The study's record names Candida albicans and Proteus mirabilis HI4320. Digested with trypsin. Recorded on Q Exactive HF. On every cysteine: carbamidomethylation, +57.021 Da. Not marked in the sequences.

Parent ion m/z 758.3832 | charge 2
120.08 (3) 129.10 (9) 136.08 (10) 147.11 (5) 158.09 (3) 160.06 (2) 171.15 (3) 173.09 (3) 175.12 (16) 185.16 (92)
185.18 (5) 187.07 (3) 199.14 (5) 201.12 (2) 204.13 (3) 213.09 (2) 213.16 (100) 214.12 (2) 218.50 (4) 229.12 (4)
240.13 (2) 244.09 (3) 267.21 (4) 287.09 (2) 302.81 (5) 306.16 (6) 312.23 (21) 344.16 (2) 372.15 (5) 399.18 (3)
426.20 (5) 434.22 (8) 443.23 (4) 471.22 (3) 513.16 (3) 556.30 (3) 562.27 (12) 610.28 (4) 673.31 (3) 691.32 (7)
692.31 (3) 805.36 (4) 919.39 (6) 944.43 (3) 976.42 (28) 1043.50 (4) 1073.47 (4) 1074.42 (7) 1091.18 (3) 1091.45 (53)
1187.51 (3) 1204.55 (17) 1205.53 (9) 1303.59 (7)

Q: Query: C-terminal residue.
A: Arginine [R].

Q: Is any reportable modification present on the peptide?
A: Yes, it is modified: deamidation on N5.

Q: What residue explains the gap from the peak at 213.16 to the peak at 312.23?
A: Here the gap is 99.07, a match for valine (V) with its residue mass of 99.07.

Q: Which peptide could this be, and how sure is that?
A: LVVIN(+0.98)GNNEQQMR
Conf.: 99%

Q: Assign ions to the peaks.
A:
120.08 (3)[?] 129.10 (9)[?] 136.08 (10)[?] 147.11 (5)[?] 158.09 (3)[y1-NH3+] 160.06 (2)[?] 171.15 (3)[internal VV-CO] 173.09 (3)[?] 175.12 (16)[y1+] 185.16 (92)[a2+]
185.18 (5)[?] 187.07 (3)[?] 199.14 (5)[internal VV] 201.12 (2)[internal IN(+0.98)-CO] 204.13 (3)[?] 213.09 (2)[?] 213.16 (100)[b2+] 214.12 (2)[?] 218.50 (4)[?] 229.12 (4)[internal IN(+0.98)]
240.13 (2)[?] 244.09 (3)[internal NE] 267.21 (4)[?] 287.09 (2)[?] 302.81 (5)[?] 306.16 (6)[y2+] 312.23 (21)[b3+] 344.16 (2)[?] 372.15 (5)[internal NEQ] 399.18 (3)[?]
426.20 (5)[?] 434.22 (8)[y3+] 443.23 (4)[?] 471.22 (3)[?] 513.16 (3)[?] 556.30 (3)[?] 562.27 (12)[y4+] 610.28 (4)[?] 673.31 (3)[y5-H2O+] 691.32 (7)[y5+]
692.31 (3)[?] 805.36 (4)[y6+] 919.39 (6)[y7+] 944.43 (3)[?] 976.42 (28)[y8+] 1043.50 (4)[?] 1073.47 (4)[?] 1074.42 (7)[y9-NH3+] 1091.18 (3)[?] 1091.45 (53)[y9+]
1187.51 (3)[y10-NH3+] 1204.55 (17)[y10+] 1205.53 (9)[?] 1303.59 (7)[?]